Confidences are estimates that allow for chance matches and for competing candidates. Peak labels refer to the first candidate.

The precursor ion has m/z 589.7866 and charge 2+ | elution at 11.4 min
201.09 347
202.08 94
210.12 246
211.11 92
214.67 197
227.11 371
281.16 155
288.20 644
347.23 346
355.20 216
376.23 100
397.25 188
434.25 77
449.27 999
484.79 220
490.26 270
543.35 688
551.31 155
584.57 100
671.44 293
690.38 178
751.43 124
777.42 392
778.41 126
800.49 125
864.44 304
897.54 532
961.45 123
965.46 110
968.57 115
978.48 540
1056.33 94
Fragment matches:
ion	m/z
y2	288.20
y4	490.26
y5	690.38
y6	777.42
y7	864.44
y8	978.48
b2	201.09
y8-NH3	961.45
Peptide candidates:
  AENSSK[+72.0211]SDLR	more likely than not, 75%
Observed mass: 1177.559 Da

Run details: Sample: Homo sapiens. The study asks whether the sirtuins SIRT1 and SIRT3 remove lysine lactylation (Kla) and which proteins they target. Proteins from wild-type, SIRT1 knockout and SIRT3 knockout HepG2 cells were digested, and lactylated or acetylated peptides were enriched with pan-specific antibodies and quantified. Sample details: strain: HepG2; material: cells; health: hepatoblastoma; genotype: wild type; extract: lysine lactylation peptide enrichment (pan anti-Kla). Peptides were produced with trypsin as the protease. Fragmentation by HCD; spectra measured on Q Exactive HF.